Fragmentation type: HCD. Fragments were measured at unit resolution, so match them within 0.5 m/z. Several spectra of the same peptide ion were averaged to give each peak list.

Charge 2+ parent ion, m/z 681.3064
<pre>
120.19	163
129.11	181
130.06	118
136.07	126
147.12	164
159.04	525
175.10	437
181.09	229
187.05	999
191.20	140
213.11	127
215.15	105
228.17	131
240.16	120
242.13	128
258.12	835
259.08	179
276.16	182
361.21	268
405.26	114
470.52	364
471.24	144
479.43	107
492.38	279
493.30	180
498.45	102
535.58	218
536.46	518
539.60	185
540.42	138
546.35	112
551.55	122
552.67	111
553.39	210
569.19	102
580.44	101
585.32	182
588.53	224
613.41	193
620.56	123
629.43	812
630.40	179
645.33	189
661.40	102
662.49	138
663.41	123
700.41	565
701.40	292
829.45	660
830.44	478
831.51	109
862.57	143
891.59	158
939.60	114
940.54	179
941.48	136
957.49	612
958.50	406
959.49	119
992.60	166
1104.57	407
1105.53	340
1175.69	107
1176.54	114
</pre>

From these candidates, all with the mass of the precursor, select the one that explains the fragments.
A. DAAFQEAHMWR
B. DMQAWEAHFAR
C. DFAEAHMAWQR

A fits best.

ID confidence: 99%
Assigned peaks: 187.05 -> b2, 258.12 -> b3, 629.43 -> y4, 829.45 -> y6, 957.49 -> y7, 700.41 -> y5, 175.10 -> y1, 1104.57 -> y8, 958.50 -> y7 isotope, 1105.53 -> y8 isotope, 701.40 -> y5 isotope, 492.38 -> y3, 361.21 -> y2, 588.53 -> y9++, 645.33 -> b6-NH3, 630.40 -> y4 isotope, 120.19 -> imm. F, 240.16 -> b3-H2O, 405.26 -> b4, 479.43 -> y7++, 1175.69 -> y9